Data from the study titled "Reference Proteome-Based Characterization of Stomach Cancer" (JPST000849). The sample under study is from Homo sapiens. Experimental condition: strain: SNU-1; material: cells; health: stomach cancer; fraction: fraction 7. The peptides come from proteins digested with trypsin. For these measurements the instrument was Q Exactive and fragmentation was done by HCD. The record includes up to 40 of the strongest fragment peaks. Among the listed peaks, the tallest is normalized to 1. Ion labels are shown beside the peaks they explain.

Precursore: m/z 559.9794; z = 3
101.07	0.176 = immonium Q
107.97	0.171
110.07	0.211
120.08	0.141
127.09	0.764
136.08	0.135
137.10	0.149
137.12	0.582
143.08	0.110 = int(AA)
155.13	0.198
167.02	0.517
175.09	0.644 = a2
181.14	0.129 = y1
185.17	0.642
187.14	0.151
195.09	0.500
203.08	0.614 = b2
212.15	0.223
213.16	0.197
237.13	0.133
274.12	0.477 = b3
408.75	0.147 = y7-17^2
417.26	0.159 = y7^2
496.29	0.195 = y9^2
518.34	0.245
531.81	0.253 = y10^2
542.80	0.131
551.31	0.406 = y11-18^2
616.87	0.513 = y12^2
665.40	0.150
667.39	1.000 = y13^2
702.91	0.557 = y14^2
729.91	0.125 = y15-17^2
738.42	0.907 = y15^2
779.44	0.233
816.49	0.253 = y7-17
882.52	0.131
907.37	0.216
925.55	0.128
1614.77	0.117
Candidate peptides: {"AMAATLGAGTPPR[Label:13C(6)]PQAR[Label:13C(6)]": 0.99}
Mods: a heavy SILAC label on R13 and a heavy SILAC label on R17
Formula: C58[13C]12H120N24O21S
Mass error: -1.2 ppm
Bond coverage: 8 of 16
Observed mass: 1676.916 Da
Residues the ladder does not order: A1-M2, L6-G7, G9-T10, P11-A16